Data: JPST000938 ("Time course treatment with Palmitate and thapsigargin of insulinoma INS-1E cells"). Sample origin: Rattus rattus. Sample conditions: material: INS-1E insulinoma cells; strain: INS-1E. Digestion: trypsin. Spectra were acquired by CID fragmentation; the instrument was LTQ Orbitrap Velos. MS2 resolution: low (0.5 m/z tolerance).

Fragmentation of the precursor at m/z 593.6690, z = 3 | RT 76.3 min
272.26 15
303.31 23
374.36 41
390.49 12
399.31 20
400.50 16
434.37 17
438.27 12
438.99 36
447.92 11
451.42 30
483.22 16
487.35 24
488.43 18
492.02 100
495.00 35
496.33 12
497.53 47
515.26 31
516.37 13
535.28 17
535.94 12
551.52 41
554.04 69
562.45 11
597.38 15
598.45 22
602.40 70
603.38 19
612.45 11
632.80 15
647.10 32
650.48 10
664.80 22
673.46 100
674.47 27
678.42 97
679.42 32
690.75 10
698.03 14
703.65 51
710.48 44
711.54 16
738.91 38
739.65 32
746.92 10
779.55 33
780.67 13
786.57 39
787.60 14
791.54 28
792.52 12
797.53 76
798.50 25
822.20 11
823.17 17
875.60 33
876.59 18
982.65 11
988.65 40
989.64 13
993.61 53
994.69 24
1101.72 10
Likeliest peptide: [iTRAQ8plex]-EYLSPVLADLAQR [very high]
Elemental formula: C73[13C]7H131N20[15N]O24
Precursor mass error: -1.6 ppm
Share of listed intensity explained: 55%
Backbone bonds with an ion: 10 of 12
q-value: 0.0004
Protein: Ribosome-releasing factor 2, mitochondrial (Gfm2, Q5BJP6)
Precursor neutral mass: 1777.985 Da
Order not fixed by the main ion series: P5-V6, Q12-R13
Fragment matches:
- y2 +QR, 303.31
- y3 +A, 374.36
- y4 +L, 487.35
- y5 +D, 602.40
- y7 +LA, 786.57
- y9 +PV, 982.65
- y9^2+, 492.02
- y10^2+ +S, 535.28
- b1 +[iTRAQ8plex]-E, 434.37
- b2 +Y, 597.38
- b3 +L, 710.48
- b4 +S, 797.53
- b6 +PV, 993.61
- b6^2+, 497.53
- b7^2+ +L, 554.04
- b9^2+ +AD, 647.10
- b10^2+ +L, 703.65
- b11^2+ +A, 738.91
- b4-H2O, 779.55
- y6 or y12^2+, 673.46
- y5 iso1, 603.38
- b3 iso1, 711.54
- b4-H2O iso1, 780.67
- y7 iso1, 787.60
- b4 iso1, 798.50
- b6 iso1, 994.69